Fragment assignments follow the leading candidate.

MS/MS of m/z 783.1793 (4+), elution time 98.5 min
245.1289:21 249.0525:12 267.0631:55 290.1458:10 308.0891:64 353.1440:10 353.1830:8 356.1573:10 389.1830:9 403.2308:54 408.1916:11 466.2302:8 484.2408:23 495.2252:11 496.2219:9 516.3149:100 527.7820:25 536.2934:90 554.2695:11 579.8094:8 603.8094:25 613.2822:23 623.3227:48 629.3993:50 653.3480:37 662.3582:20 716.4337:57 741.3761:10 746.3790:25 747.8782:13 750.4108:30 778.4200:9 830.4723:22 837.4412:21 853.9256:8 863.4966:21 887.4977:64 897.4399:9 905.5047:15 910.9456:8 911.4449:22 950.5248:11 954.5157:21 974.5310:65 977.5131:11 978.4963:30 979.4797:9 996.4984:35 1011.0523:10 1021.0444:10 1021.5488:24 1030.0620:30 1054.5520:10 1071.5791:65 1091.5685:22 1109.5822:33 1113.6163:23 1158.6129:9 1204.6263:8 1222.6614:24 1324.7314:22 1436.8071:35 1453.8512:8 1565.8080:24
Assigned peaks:
ion	m/z
y2	290.1458
y3	403.2308
y4	516.3149
y5	629.3993
y6	716.4337
y7	830.4723
y8	887.4977
y9	974.5310
y10	1071.5791
y10(2+)	536.2934
y11	1158.6129
y11(2+)	579.8094
y14	1565.8080
y17(2+)	954.5157
y18(2+)	1011.0523
b5	484.2408
b6	613.2822
b7	741.3761
b10	996.4984
b11	1109.5822
b12	1222.6614
b13(2+)	662.3582
b14	1436.8071
b19(2+)	1030.0620
y10-NH3	1054.5520
y10-NH3(2+)	527.7820
b4-H2O	353.1440
b5-H2O	466.2302
b10-H2O	978.4963
b10-NH3	979.4797
b11-H2O	1091.5685
b19-H2O(2+)	1021.0444
b19-NH3(2+)	1021.5488
internal-PF	245.1289
internal-PSGN	356.1573
internal-PFY	408.1916
internal-PFYS	495.2252
Proposed sequence: N(+0.98)GPTLEKPSALLTLKPFYSPSGNSLLIDR
Probability: 98%
Mods: deamidation on N1
Elemental formula: C142H229N35O44
Explained intensity: 67%
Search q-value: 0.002
Residues whose order the peaks leave open: N1-L5, P8-A10, P16-Y18, D28-R29

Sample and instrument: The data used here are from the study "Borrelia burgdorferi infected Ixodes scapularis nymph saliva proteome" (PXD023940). Conditions of this sample: organism: Ixodes scapularis; material: saliva. Protease: trypsin. Which instrument? Q Exactive.